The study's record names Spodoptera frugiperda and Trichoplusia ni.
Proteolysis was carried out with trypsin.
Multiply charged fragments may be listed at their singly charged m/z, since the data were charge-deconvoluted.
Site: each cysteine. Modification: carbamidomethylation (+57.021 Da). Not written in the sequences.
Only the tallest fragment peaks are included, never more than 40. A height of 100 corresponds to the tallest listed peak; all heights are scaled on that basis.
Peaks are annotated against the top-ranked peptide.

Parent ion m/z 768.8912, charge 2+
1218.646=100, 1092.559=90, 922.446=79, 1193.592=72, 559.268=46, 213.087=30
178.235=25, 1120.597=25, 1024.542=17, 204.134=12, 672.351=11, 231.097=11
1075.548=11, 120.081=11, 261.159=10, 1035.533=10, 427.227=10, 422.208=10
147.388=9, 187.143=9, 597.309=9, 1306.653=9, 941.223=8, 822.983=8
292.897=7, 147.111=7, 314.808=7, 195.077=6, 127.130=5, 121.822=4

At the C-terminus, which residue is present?
That is lysine (K).

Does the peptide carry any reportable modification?
No, there is none to report.

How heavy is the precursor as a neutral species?
1535.768 Da, from (m/z − 1.00728) × 2.

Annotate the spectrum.
mz,ion
147.111,y1 +K
204.134,y2 +G
422.208,y4 +SM
559.268,y5 +H
672.351,y6 +L
922.446,y8 +SY
1035.533,y9 +L
1092.559,y10 +G
1193.592,y11 +T
597.309,y11++
231.097,b2 +ET
213.087,b2-H2O
427.227,b4-H2O

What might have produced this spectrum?
1. ETLTGLSYLHSMGK	confident